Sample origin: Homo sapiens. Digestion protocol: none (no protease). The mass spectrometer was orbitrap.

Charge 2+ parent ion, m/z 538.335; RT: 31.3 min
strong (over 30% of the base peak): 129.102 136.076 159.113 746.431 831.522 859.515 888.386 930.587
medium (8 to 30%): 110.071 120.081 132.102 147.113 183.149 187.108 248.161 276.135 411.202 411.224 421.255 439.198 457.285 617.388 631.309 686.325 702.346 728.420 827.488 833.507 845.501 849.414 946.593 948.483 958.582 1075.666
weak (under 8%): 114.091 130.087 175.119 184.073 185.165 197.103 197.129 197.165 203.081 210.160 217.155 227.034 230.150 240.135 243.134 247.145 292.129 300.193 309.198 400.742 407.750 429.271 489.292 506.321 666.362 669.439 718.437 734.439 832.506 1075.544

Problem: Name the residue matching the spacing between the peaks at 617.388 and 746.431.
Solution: Delta = 129.043; match: glutamate (E) (residue mass 129.043).

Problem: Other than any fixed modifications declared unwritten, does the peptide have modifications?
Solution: No.

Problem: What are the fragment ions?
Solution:
120.081 immonium F
197.103 b2-NH3
217.155 y2
300.193 b5-H2O^2+
309.198 b5^2+
421.255 b7-H2O^2+
489.292 b4
617.388 b5
718.437 a6
728.420 b6-H2O
746.431 b6
831.522 a7
859.515 b7
930.587 a8
958.582 b8
1075.666 precursor

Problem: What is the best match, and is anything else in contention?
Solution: GRFKKEIVV [firm, 98%]
Likely also present: KVFAGYYTK, 2+, precursor 538.79. Ions: y1 147.113, y2 248.161, y3 411.224, y5 631.309, b6 666.362, y6 702.346, y7 849.414, y8 948.483